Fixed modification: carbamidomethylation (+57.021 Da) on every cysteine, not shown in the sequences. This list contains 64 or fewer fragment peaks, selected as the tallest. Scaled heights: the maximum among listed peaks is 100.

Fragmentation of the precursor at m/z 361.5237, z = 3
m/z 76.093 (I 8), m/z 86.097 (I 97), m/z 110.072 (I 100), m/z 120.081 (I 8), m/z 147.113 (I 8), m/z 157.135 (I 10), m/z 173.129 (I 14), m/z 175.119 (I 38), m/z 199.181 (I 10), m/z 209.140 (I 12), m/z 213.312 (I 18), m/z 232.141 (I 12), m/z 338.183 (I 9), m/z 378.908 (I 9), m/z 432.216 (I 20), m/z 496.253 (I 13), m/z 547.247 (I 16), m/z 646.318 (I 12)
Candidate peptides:
1. VSLHVDAEGR (0.99)
Modifications: none
Calculated monoisotopic mass: 1081.5516 Da
Matched intensity: 73%
Observed mass: 1081.549 Da
Peak annotations:
- 86.097: immonium L/I
- 110.072: immonium H
- 175.119: y1
- 232.141: y2
- 338.183: internal SLH
- 432.216: y4
- 547.247: y5
- 646.318: y6

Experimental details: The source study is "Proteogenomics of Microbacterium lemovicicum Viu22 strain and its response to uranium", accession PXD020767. Source species: Microbacterium sp. LEw-1055. Sample details: strain: Viu22. Digest: trypsin. Acquisition was done on Q Exactive HF.